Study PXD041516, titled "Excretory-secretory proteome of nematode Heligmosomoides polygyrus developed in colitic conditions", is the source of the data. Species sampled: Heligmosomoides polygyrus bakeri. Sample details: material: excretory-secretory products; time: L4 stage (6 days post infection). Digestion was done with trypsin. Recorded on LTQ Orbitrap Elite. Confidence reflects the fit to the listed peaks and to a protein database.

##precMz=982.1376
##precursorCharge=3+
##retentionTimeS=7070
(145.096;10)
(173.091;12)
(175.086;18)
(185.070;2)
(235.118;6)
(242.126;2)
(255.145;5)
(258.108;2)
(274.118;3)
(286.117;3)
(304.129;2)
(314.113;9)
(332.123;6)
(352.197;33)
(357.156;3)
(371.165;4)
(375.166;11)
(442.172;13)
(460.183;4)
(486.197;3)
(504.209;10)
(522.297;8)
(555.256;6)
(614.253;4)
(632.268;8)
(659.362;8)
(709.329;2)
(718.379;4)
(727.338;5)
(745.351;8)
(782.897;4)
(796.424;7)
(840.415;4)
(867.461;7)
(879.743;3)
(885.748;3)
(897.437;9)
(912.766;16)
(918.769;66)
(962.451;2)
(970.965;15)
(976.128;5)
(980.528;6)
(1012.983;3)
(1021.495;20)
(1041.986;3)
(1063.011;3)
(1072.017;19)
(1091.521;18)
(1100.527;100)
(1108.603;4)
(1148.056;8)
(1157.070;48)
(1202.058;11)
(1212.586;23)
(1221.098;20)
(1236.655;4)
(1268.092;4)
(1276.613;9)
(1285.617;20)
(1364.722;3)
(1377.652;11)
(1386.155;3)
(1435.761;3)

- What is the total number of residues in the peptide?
  Its length is 26 residues.

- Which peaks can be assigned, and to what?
  y2+ +HV 255.145, y3+ +P 352.197, y5+ +GL 522.297, y6+ +H 659.362, y7+ +H 796.424, y8+ +A 867.461, y9+ +L 980.528, y10+ +Q 1108.603, y11+ +Q 1236.655, y12+ +Q 1364.722, y13+ +A 1435.761, y13++ 718.379, y14++ +E 782.897, y15++ +D 840.415, y16++ +N 897.437, y17++ +F 970.965, y18++ +T 1021.495, y19++ +T 1072.017, y20++ +G 1100.527, y21++ +L 1157.070, y22++ +Q 1221.098, y23++ +E 1285.617, b2+ +TA 173.091, b3+ +W(ox) 375.166, b4+ +E 504.209, b5+ +Q 632.268, b6+ +L 745.351, y17-NH3++ 962.451, y18-NH3++ 1012.983, y19-H2O++ 1063.011, y20-H2O++ 1091.521, y21-H2O++ 1148.056, y22-NH3++ 1212.586, y23-H2O++ 1276.613, y24-H2O++ 1377.652, b3-H2O+ 357.156, b4-H2O+ 486.197, b5-H2O+ 614.253, b6-H2O+ 727.338, a2+ 145.096, precursor-H2O+++ 976.128, int(PH) 235.118, int(EQ) 258.108, int(AW(ox)) 274.118, int(W(ox)E-CO) 304.129, int(W(ox)E-H2O) 314.113, int(W(ox)E) 332.123, int(W(ox)EQ-H2O) 442.172, int(W(ox)EQ) 460.183

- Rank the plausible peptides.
  TAW(ox)EQLGTTFNDEAQQQLAHHGLPHV
How sure: strong

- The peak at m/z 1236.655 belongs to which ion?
  The peak at m/z 1236.655 is assigned to y11+, which represents the last 11 residues (QQLAHHGLPHV), charge 1+.

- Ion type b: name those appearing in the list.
  b2, b3, b4, b5 and b6.

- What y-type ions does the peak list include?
  y2, y3, y5, y6, y7, y8, y9, y10, y11, y12, y13, y14, y15, y16, y17, y18, y19, y20, y21, y22 and y23.

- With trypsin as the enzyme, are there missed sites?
  It has none.